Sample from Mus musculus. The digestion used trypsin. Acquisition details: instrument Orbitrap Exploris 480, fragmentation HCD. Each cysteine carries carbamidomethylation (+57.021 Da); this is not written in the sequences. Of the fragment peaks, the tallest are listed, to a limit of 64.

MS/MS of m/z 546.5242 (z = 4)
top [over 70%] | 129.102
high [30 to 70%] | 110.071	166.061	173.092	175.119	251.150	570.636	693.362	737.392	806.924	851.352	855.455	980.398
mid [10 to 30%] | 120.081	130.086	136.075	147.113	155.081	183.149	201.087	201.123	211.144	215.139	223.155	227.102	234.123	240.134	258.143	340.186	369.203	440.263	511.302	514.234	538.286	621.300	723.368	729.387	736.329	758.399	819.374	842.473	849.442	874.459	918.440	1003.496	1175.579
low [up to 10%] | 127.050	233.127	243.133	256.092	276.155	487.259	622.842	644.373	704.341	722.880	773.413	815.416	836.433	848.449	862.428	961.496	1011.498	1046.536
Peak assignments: immonium H (110.071) | a2 (173.092) | y1 (175.119) | b2 (201.087) | internal PAA (240.134) | y7²⁺ (369.203) | y4 (440.263) | y5 (511.302) | y15³⁺ (538.286) | y16³⁺ (570.636) | y11²⁺ (622.842) | y13²⁺ (722.880) | y7 (737.392) | y14²⁺ (758.399) | y15²⁺ (806.924) | y16²⁺ (855.455) | y8 (874.459) | y9 (1003.496)
Suggested sequence: AEGSEPPAAELKEHPEAPAPR (confidence 99%)
Modified residues: none | Precursor mass error: +1.0 ppm | Organism: Mus musculus | Measured neutral mass: 2182.068 Da | Residues whose order the peaks leave open: A1-E2, G3-E5, A9-E10, L11-K12, P15-E16, P18-P20
Probable second peptide in the scan: IHPLEKVDEEAVEK/3 at m/z 545.96, with y1 (147.113) | b2 (251.150) | y2 (276.155) | y7 (819.374) | y8 (918.440) | y9 (1046.536) | y10 (1175.579)